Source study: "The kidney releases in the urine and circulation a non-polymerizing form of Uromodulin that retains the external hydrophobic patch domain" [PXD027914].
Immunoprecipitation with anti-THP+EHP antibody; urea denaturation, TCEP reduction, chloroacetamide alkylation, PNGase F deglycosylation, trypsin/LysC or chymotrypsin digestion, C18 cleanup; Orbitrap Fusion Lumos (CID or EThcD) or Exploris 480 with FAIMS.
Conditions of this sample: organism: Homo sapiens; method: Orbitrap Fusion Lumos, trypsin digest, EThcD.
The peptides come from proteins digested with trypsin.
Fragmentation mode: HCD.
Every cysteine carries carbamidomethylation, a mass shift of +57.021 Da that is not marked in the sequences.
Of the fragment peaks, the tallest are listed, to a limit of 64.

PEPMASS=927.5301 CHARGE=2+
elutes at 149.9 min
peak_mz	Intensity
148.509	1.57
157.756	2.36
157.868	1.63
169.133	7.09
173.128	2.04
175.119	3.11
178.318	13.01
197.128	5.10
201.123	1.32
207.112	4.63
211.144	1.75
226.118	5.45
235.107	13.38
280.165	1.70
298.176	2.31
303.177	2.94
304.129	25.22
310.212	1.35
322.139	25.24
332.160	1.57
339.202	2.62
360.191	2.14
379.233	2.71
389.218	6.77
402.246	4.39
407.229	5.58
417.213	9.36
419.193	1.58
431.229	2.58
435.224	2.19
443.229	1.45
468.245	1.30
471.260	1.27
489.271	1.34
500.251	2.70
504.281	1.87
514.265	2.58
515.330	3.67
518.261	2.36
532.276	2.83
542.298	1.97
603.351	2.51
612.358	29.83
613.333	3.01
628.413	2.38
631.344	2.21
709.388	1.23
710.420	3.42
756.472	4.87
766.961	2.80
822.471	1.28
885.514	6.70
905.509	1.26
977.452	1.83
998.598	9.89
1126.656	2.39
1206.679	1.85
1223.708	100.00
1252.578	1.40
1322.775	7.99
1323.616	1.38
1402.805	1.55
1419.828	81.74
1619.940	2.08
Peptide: YASLPVPQLEQLLVQR
Estimated confidence: 99%
Close rivals: none in contention
Elemental formula: C85H140N22O24
Intensity explained: 88%
Bond coverage: 14 of 15
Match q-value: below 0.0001
Observed mass: 1853.046 Da
Order not fixed by the main ion series: Y1-A2
Peak annotations: int(PV-CO) 169.133; int(SL-CO) 173.128; y1 175.119; int(PV) 197.128; int(SL) 201.123; a2 207.112; int(LP) 211.144; int(PQ) 226.118; b2 235.107; int(SLP-H2O) 280.165; int(SLP) 298.176; y2 303.177; b3-H2O 304.129; int(LPV) 310.212; b3 322.139; int(PQL) 339.202; y3 402.246; a4 407.229; b4-H2O 417.213; b4 435.224; int(PQLE) 468.245; a5 504.281; b5-H2O 514.265; y4 515.330; b5 532.276; y10-H2O 2+ 603.351; y10 2+ 612.358; b6-H2O 613.333; y5 628.413; b6 631.344; int(PQLEQL) 709.388; y12 2+ 710.420; y6 756.472; y13 2+ 766.961; y7 885.514; y8 998.598; y9 1126.656; y10-NH3 1206.679; y10 1223.708; y11 1322.775; y12-NH3 1402.805; y12 1419.828; y14 1619.940